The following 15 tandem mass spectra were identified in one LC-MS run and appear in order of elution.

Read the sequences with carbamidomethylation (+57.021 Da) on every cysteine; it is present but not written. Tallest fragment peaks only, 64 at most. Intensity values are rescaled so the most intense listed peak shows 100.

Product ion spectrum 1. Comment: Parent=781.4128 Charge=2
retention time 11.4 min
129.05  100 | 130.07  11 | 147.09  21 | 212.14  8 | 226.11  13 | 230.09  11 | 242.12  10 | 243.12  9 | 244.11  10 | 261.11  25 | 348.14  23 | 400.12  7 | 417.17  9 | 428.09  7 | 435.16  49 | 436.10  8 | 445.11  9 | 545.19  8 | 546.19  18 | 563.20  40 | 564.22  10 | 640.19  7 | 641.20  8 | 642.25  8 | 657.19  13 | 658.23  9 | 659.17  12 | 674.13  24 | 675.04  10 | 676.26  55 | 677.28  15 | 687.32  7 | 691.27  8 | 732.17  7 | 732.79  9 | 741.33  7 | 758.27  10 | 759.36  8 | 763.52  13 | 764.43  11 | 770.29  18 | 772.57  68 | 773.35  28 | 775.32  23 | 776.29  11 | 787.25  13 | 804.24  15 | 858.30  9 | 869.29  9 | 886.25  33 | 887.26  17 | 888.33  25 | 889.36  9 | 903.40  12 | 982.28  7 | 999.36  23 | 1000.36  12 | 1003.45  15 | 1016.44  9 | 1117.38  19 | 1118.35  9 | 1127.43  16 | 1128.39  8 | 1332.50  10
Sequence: KTSQNDLVLQSSNK
Est. probability: 99%
PTMs: none; Precursor mass error: +0.2 ppm; Neutral mass: 1560.811 Da; Stretches of unproven order: K1-T2, S3-Q4
Peak assignments: 129.05 y1-H2O, 147.09 y1, 212.14 b2-H2O, 230.09 b2, 244.11 y2-NH3, 261.11 y2, 348.14 y3, 417.17 a4 or y4-H2O, 428.09 b4-NH3, 435.16 y4, 436.10 y4 isotope, 445.11 b4, 545.19 y5-H2O, 546.19 y5-NH3, 563.20 y5, 564.22 y5 isotope, 657.19 b6-NH3, 659.17 y6-NH3, 674.13 b6, 675.04 b6 isotope, 676.26 y6, 677.28 y6 isotope, 758.27 y7-NH3, 770.29 b7-NH3, 772.57 parent-H2O^2+, 775.32 y7, 776.29 y7 isotope, 787.25 b7, 869.29 b8-NH3, 886.25 b8, 887.26 b8 isotope, 888.33 y8, 889.36 y8 isotope, 982.28 b9-NH3, 999.36 b9, 1000.36 b9 isotope, 1003.45 y9, 1117.38 y10, 1118.35 y10 isotope, 1127.43 b10, 1128.39 b10 isotope, 1332.50 y12

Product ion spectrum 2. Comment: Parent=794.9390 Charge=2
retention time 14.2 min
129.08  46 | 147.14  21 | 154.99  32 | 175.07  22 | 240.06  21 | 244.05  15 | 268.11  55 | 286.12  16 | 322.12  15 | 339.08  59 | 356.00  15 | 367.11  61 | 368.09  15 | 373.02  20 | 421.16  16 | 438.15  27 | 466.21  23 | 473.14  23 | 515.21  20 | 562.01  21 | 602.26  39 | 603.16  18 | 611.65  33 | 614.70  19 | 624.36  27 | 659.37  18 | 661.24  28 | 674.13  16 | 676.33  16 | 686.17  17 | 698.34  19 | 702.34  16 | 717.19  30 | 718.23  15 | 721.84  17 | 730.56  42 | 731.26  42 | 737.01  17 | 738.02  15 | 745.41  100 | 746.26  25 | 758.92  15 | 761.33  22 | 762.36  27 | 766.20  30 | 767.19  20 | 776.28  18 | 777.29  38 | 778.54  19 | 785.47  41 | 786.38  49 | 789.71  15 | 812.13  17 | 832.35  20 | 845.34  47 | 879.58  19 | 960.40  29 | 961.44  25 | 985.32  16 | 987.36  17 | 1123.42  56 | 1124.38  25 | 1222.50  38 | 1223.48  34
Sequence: GPLVVYDKDEGLRK
Est. probability: 99%
PTMs: none; Precursor mass error: +0.9 ppm; Neutral mass: 1587.863 Da; Stretches of unproven order: G11-R13
Peak assignments: 129.08 y1-H2O, 147.14 y1, 154.99 b2, 240.06 a3, 268.11 b3, 286.12 y2-NH3, 339.08 a4, 367.11 b4, 368.09 b4 isotope, 438.15 a5, 466.21 b5, 473.14 y4, 602.26 y5, 603.16 y5 isotope, 611.65 y10^2+, 661.24 y11^2+, 717.19 y6, 718.23 y6 isotope, 721.84 b13^2+, 766.20 y13^2+, 785.47 parent-H2O^2+, 845.34 y7, 960.40 y8, 987.36 b9, 1123.42 y9, 1124.38 y9 isotope, 1222.50 y10, 1223.48 y10 isotope

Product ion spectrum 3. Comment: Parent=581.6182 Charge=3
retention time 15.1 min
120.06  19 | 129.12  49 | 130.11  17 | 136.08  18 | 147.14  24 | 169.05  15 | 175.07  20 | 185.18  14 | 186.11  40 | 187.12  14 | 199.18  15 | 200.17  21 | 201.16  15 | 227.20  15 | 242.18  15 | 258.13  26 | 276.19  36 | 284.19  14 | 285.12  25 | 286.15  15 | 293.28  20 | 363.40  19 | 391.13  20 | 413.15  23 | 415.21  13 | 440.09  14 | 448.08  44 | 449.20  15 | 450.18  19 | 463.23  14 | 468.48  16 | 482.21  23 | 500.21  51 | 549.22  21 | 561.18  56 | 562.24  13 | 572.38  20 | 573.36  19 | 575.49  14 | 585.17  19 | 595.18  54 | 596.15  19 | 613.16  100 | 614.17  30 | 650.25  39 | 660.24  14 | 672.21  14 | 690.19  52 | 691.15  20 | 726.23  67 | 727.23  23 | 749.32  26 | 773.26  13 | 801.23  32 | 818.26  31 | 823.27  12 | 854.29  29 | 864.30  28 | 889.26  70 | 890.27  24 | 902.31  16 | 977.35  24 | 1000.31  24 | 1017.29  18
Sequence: M[Oxidation]HQSLIQAQELGDEK
Est. probability: 98%
PTMs: oxidation on M1; Precursor mass error: +1.3 ppm; Neutral mass: 1741.833 Da; Stretches of unproven order: M1-H2, S4-L5
Peak assignments: 147.14 y1, 276.19 y2, 285.12 b2, 391.13 y3, 413.15 b3, 448.08 y4, 449.20 y4 isotope, 463.23 b8^2+, 500.21 b4 or y9-H2O^2+, 561.18 y5, 562.24 y5 isotope, 575.49 parent-H2O^3+, 585.17 a5, 595.18 b5-H2O, 613.16 b5, 614.17 b5 isotope, 672.21 y6-H2O, 690.19 y6, 691.15 y6 isotope, 726.23 b6, 727.23 b6 isotope, 818.26 y7, 854.29 b7, 889.26 y8, 890.27 y8 isotope, 1000.31 y9-NH3, 1017.29 y9

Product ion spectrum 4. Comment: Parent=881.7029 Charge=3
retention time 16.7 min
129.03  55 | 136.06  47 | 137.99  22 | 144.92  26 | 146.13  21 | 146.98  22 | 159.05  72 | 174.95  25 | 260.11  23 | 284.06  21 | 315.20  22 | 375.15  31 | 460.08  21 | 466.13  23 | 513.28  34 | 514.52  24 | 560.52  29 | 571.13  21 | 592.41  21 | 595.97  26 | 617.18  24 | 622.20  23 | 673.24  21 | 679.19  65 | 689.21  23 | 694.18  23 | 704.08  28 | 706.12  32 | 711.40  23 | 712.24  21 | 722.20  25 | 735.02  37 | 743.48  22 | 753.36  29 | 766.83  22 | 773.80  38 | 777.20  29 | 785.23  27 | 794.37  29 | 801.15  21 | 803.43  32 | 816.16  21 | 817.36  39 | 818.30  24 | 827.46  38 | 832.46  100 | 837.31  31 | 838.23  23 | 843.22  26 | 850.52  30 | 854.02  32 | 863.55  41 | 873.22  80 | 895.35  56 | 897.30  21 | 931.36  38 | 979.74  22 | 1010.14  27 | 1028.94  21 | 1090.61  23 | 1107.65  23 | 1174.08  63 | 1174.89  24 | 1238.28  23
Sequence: NGAGLHTASSCYWNNDTDGSCTVR
Est. probability: 90%
PTMs: only the fixed ones; Precursor mass error: -0.2 ppm; Neutral mass: 2642.087 Da; Stretches of unproven order: N1-A3, G4-A8, S9-W13, T17-D18, S20-C21, T22-V23
Peak assignments: 136.06 Y immonium, 159.05 W immonium, 174.95 y1, 375.15 y3, 622.20 y5, 679.19 y6, 722.20 b8, 777.20 y7-NH3, 794.37 y7 or y13^2+, 801.15 y21^3+, 817.36 b15^2+, 895.35 y8, 1010.14 y9, 1238.28 y11

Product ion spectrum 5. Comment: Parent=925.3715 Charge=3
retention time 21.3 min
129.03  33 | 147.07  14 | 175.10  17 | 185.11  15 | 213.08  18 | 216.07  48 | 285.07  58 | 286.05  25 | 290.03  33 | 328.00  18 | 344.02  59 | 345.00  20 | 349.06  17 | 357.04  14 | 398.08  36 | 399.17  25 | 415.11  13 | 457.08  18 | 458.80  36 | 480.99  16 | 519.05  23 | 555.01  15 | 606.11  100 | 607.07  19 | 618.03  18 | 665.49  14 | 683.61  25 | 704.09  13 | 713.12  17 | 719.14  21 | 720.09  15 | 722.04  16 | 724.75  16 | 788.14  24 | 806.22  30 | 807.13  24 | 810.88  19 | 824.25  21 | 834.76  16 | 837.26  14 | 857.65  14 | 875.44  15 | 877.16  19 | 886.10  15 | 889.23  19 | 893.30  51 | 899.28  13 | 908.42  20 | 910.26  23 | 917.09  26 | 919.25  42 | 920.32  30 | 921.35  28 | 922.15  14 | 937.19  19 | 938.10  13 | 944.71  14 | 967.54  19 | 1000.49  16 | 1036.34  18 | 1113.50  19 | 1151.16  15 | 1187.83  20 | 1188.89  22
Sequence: SQQLDSYDPDMAGTNDDDSISNDDR
Est. probability: 99%
PTMs: none; Precursor mass error: +1.2 ppm; Neutral mass: 2773.093 Da; Stretches of unproven order: S1-Q2, D5-D8, P9-G13, T14-D16, N22-D23
Peak assignments: 175.10 y1, 216.07 b2, 290.03 y2, 344.02 b3, 457.08 b4, 519.05 y4, 606.11 y5, 607.07 y5 isotope, 683.61 y12^2+, 719.14 y6, 806.22 y7, 937.19 b8, 938.10 b8 isotope, 1036.34 y9

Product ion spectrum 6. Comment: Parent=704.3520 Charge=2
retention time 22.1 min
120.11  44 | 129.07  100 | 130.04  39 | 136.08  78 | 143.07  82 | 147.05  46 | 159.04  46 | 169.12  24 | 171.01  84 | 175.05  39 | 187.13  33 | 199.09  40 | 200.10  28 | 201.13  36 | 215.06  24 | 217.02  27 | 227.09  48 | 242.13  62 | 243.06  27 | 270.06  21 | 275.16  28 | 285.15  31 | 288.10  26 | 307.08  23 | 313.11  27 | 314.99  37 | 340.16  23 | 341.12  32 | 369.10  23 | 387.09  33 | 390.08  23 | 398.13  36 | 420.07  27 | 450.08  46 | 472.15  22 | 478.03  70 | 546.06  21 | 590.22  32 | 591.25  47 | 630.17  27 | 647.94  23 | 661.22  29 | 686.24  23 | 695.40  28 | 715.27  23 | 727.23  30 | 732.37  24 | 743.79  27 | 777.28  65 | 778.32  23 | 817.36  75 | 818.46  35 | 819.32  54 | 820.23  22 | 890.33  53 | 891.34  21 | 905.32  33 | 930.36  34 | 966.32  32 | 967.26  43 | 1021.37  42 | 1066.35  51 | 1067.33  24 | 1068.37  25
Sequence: VASEMASAAGLLCK
Est. probability: 99%
PTMs: only the fixed ones; Precursor mass error: -0.2 ppm; Neutral mass: 1406.689 Da; Stretches of unproven order: V1-A2, S3-E4, G10-L11
Peak assignments: 129.07 y1-H2O, 143.07 a2, 147.05 y1, 171.01 b2, 307.08 y2, 369.10 b4-H2O, 387.09 b4, 420.07 y3, 590.22 y5, 661.22 y6, 695.40 parent-H2O^2+, 715.27 y7-NH3, 732.37 y7, 819.32 y8, 820.23 y8 isotope, 890.33 y9, 891.34 y9 isotope, 1021.37 y10

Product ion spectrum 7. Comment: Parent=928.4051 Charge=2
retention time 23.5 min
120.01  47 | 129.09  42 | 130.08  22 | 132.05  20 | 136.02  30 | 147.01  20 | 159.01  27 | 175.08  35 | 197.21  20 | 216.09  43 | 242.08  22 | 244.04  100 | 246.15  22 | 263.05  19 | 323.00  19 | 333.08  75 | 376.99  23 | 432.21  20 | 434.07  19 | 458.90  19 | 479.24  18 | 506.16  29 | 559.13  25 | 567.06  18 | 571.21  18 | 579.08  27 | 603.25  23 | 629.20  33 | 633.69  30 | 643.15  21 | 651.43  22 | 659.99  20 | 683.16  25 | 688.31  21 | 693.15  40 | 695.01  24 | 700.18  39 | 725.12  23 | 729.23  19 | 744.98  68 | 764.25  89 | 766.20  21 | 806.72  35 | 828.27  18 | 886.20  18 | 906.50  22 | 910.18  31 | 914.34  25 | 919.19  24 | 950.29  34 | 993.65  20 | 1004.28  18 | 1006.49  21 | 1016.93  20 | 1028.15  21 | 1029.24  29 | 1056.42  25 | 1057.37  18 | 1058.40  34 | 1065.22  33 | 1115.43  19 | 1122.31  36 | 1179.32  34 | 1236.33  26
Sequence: GWFDNGGGDSVANM[Oxidation]VSAR
Est. probability: 99%
PTMs: oxidation on M14; Precursor mass error: +0.1 ppm; Neutral mass: 1854.796 Da; Stretches of unproven order: G1-W2, F3-D4, S10-V11
Peak assignments: 120.01 F immonium, 159.01 W immonium, 175.08 y1, 216.09 a2, 244.04 b2, 246.15 y2, 333.08 y3, 432.21 y4, 506.16 b4, 579.08 y5, 659.99 b6-NH3, 693.15 y6, 764.25 y7, 806.72 y16^2+, 919.19 parent-H2O^2+, 950.29 y9, 1065.22 y10, 1122.31 y11, 1179.32 y12, 1236.33 y13

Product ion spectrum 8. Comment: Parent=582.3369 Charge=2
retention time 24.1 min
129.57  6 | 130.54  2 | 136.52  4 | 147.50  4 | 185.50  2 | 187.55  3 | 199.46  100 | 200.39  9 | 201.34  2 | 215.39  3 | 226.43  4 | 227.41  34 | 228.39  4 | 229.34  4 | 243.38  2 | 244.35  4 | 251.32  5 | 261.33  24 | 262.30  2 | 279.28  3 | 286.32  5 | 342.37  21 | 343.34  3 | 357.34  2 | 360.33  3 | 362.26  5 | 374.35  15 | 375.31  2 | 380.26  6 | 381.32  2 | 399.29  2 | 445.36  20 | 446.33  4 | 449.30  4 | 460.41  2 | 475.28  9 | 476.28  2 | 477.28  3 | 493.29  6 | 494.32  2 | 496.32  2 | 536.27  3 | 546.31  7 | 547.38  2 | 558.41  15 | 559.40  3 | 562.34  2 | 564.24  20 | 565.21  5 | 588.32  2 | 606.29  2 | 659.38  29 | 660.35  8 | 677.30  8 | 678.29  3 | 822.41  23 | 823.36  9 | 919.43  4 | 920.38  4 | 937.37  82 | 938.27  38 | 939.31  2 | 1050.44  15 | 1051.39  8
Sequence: LLDYTLAINK
Est. probability: 99%
PTMs: none; Precursor mass error: -0.5 ppm; Neutral mass: 1162.659 Da; Stretches of unproven order: N9-K10
Peak assignments: 199.46 a2, 227.41 b2, 261.33 y2, 342.37 b3, 374.35 y3, 375.31 y3 isotope, 445.36 y4, 446.33 y4 isotope, 477.28 a4, 558.41 y5, 559.40 y5 isotope, 588.32 b5-H2O, 606.29 b5, 659.38 y6, 660.35 y6 isotope, 822.41 y7, 823.36 y7 isotope, 919.43 y8-H2O, 937.37 y8, 938.27 y8 isotope, 1050.44 y9, 1051.39 y9 isotope

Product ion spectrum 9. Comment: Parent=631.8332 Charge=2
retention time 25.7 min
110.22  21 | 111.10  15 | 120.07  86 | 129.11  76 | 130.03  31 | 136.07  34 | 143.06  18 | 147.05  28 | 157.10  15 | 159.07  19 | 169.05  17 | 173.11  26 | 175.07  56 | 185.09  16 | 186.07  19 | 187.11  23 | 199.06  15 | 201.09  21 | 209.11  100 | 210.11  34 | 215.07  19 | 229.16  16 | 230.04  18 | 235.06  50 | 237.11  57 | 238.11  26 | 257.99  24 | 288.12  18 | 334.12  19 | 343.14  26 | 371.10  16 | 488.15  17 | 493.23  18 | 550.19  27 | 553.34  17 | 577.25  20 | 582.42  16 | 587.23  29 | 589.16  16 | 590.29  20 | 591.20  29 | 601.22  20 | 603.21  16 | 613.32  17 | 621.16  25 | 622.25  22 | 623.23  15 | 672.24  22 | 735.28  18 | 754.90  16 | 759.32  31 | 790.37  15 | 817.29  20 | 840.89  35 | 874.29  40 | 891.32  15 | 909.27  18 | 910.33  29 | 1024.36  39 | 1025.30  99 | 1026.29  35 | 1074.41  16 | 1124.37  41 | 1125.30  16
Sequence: STSLDSALEALR
Est. probability: 90%
PTMs: none; Precursor mass error: +0.4 ppm; Neutral mass: 1261.652 Da; Stretches of unproven order: S1-T2, S3-L4, E9-A10
Peak assignments: 157.10 y1-H2O, 175.07 y1, 257.99 b3-H2O, 288.12 y2, 371.10 b4-H2O, 488.15 y4, 591.20 b6, 601.22 y5, 672.24 y6, 759.32 y7, 874.29 y8, 1074.41 y10

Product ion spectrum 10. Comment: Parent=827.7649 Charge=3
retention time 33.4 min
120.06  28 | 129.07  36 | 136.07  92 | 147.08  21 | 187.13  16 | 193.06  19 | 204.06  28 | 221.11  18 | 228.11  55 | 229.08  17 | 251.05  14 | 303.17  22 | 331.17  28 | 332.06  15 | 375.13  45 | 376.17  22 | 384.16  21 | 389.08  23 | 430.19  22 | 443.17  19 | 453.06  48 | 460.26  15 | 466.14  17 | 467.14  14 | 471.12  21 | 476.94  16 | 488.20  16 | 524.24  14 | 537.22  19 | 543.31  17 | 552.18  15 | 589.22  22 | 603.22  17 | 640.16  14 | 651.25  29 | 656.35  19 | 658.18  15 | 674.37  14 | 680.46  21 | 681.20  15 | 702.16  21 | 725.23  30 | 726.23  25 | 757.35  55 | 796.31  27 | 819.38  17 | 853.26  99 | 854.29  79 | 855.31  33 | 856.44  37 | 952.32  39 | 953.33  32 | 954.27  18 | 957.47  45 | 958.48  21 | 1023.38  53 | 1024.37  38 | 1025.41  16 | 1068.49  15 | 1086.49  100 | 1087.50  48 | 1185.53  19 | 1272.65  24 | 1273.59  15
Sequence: LNFIDVGTGSLGQGVAVGAGMAYVGK
Est. probability: 99%
PTMs: none; Precursor mass error: -0.2 ppm; Neutral mass: 2480.273 Da; Stretches of unproven order: L1-N2, G7-G14, G20-M21
Peak assignments: 120.06 F immonium, 129.07 y1-H2O, 136.07 Y immonium, 147.08 y1, 204.06 y2, 228.11 b2, 303.17 y3, 375.13 b3, 466.14 y4, 471.12 b4-NH3, 476.94 y10^2+, 488.20 b4, 537.22 y5, 603.22 b5, 651.25 y6-NH3, 680.46 b14^2+, 702.16 b6, 725.23 y7, 796.31 y8, 853.26 y9, 952.32 y10, 1023.38 y11, 1024.37 y11 isotope

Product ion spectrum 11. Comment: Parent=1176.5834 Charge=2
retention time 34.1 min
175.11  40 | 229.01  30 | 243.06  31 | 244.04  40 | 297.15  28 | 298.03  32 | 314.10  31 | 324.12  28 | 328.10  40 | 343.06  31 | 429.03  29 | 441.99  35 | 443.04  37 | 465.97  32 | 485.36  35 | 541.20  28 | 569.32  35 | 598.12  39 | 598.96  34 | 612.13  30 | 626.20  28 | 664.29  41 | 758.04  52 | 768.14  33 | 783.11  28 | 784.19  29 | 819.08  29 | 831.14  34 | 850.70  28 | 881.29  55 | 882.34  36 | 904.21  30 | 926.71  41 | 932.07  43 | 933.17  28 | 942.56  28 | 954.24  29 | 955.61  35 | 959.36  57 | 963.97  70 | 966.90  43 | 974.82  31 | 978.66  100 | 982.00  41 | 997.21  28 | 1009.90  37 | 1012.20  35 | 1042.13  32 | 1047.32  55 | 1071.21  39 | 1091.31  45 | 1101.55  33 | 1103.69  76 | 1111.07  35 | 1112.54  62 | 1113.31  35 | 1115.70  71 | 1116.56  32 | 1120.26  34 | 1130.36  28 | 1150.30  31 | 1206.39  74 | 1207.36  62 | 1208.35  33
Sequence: SLIECVETDVPIDLGLGSGSYK
Est. probability: 90%
PTMs: only the fixed ones; Precursor mass error: -1.9 ppm; Neutral mass: 2351.152 Da; Stretches of unproven order: S1-I3, C5-E7, T8-D9, P11-D13, G15-L16, S18-K22
Peak assignments: 314.10 b3, 443.04 b4, 541.20 y5, 598.12 y6, 768.14 y8, 831.14 b7, 881.29 y9, 882.34 y9 isotope, 904.21 a8, 1047.32 b9, 1206.39 y12, 1207.36 y12 isotope

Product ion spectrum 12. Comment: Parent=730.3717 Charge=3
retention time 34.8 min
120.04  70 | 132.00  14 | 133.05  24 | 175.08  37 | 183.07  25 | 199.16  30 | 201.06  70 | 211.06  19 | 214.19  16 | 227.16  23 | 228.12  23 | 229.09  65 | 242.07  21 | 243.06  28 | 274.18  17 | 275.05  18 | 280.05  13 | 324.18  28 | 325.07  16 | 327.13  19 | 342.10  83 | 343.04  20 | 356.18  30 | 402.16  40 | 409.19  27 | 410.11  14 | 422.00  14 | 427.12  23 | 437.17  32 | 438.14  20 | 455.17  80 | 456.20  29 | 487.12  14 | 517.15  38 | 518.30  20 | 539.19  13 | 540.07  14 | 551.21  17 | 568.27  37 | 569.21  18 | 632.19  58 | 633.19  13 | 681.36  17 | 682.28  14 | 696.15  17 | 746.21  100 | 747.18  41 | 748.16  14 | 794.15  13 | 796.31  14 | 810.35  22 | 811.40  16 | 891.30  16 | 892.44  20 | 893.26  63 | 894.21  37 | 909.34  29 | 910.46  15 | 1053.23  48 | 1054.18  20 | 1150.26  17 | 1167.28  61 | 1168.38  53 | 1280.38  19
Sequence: EVLIIQNVLNCFNDDQVR
Est. probability: 99%
PTMs: only the fixed ones; Precursor mass error: -0.6 ppm; Neutral mass: 2188.093 Da; Stretches of unproven order: E1-V2, Q6-N7
Peak assignments: 120.04 F immonium, 175.08 y1, 201.06 a2, 211.06 b2-H2O, 229.09 b2, 274.18 y2, 324.18 b3-H2O, 342.10 b3, 402.16 y3, 437.17 b4-H2O, 455.17 b4, 456.20 b4 isotope, 517.15 y4, 568.27 b5, 569.21 b5 isotope, 632.19 y5, 633.19 y5 isotope, 681.36 y11-H2O^2+, 746.21 y6, 747.18 y6 isotope, 810.35 b7, 892.44 b8-NH3, 893.26 y7, 894.21 y7 isotope, 909.34 b8, 910.46 b8 isotope, 1053.23 y8, 1054.18 y8 isotope, 1167.28 y9, 1168.38 y9 isotope, 1280.38 y10

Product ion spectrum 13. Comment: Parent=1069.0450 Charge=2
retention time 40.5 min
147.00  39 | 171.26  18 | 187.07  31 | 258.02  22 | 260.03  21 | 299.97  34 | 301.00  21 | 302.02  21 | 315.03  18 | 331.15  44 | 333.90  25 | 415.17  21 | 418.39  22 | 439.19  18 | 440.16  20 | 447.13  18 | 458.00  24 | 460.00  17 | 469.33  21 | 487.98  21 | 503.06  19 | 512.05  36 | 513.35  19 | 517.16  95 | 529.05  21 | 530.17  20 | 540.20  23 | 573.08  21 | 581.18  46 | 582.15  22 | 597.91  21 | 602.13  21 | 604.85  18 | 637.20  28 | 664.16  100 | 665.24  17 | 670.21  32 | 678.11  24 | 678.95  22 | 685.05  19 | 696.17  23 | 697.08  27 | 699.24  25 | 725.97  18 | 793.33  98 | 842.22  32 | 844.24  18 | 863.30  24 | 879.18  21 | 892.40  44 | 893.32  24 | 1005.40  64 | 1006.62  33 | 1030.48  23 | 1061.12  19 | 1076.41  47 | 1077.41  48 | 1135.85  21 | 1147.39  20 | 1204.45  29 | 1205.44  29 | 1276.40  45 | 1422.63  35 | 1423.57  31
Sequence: LGEDNSVFAQALVEFGEALK
Est. probability: 99%
PTMs: none; Precursor mass error: +0.7 ppm; Neutral mass: 2136.075 Da; Stretches of unproven order: L1-E3, S6-V7, F8-A9
Peak assignments: 147.00 y1, 260.03 y2, 299.97 b3, 331.15 y3, 415.17 b4, 460.00 y4, 512.05 b5-NH3, 517.16 y5, 529.05 b5, 664.16 y6, 665.24 y6 isotope, 697.08 b7-H2O, 793.33 y7, 844.24 b8-H2O, 892.40 y8, 893.32 y8 isotope, 1005.40 y9, 1076.41 y10, 1204.45 y11, 1422.63 y13, 1423.57 y13 isotope

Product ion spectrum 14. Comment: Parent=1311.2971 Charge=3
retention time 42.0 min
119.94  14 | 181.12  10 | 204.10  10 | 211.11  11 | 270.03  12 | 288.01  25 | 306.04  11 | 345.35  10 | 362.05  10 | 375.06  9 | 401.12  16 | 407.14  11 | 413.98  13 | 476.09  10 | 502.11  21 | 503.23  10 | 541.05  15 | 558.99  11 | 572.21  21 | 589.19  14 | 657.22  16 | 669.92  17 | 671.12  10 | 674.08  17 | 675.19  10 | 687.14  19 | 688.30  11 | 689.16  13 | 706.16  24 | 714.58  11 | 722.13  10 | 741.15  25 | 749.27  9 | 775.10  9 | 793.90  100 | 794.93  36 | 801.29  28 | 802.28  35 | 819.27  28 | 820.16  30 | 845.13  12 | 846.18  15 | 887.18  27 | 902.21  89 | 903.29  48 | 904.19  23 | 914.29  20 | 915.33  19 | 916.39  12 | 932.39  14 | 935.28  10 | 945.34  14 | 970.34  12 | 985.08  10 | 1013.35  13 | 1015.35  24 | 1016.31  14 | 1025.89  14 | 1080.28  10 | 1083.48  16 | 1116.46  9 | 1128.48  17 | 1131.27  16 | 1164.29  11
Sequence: SAFLTWLIPTQDSPDPQEGFDPPTYLIGPDEELSR
Est. probability: 90%
PTMs: none; Precursor mass error: -3.7 ppm; Neutral mass: 3930.869 Da; Stretches of unproven order: S1-F3, L4-W6, P9-D21, P22-Y25, P29-E32, L33-R35
Peak assignments: 119.94 F immonium, 288.01 b3-H2O, 306.04 b3, 375.06 y3, 401.12 b4-H2O, 502.11 b5-H2O, 706.16 b6, 793.90 y14^2+, 801.29 b7-H2O, 819.27 b7, 845.13 y7, 902.21 y8, 903.29 y8 isotope, 932.39 b8, 1015.35 y9, 1016.31 y9 isotope, 1128.48 y10

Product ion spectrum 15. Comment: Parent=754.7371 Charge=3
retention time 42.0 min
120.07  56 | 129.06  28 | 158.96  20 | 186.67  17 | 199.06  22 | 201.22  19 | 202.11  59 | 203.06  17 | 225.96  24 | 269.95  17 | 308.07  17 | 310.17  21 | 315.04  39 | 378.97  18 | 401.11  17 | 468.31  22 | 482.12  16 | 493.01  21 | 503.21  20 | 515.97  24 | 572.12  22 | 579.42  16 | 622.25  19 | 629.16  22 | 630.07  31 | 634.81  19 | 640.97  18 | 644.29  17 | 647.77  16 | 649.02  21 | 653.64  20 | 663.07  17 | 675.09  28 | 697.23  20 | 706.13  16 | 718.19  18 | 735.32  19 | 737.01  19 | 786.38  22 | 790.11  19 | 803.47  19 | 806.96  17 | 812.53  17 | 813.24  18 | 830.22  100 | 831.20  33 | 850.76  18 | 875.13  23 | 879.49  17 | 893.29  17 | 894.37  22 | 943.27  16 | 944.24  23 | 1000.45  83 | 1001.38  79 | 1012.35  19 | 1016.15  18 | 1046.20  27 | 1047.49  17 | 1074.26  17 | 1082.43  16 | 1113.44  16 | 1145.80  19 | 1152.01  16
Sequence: SNILDSICFVLGISNLQNVR
Est. probability: 90%
PTMs: only the fixed ones; Precursor mass error: +2.5 ppm; Neutral mass: 2261.189 Da; Stretches of unproven order: S1-N2, L4-S6, I7-V10, S14-N15, Q17-R20
Peak assignments: 120.07 F immonium, 202.11 b2, 315.04 b3, 515.97 y4, 629.16 y5, 630.07 b6, 813.24 y7-NH3, 830.22 y7, 831.20 y7 isotope, 943.27 y8, 1000.45 y9, 1113.44 y10

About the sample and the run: Species listed for the study: Drosophila melanogaster and Homo sapiens. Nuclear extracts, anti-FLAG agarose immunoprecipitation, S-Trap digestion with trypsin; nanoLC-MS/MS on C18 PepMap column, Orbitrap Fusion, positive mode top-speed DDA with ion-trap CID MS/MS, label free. Protease: trypsin. The mass spectrometer was Orbitrap Fusion. Fragment tolerance: 0.5 m/z.